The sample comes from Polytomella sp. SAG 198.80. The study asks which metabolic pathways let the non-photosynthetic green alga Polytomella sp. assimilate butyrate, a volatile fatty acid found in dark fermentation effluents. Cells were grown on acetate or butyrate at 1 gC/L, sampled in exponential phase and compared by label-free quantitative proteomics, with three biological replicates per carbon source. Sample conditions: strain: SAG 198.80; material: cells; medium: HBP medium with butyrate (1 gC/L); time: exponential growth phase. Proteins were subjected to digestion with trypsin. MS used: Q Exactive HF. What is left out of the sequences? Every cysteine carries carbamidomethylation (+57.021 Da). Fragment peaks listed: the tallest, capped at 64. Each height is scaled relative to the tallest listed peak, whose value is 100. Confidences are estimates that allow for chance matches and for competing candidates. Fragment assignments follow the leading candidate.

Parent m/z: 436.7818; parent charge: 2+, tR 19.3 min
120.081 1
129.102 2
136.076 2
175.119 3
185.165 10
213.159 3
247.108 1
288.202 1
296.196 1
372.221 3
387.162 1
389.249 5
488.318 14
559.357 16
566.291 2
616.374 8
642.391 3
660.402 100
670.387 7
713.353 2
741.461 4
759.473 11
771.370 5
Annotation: 175.119 is y1, 288.202 is y2, 389.249 is y3, 488.318 is y4, 559.357 is y5, 660.402 is y6, 759.473 is y7, 213.159 is b2, 372.221 is y3-NH3, 642.391 is y6-H2O, 741.461 is y7-H2O, 296.196 is b3-H2O, 185.165 is a2
Putative peptide: LVTAVTLR
How sure: 99%
Alternatives: -
Chemical formula: C39H73N11O11
Calculated mass: 871.5491 Da
Share of listed intensity explained: 85%
Cleavages seen: 7 of 7
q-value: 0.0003
Neutral mass: 871.549 Da
Residues the ladder does not order: none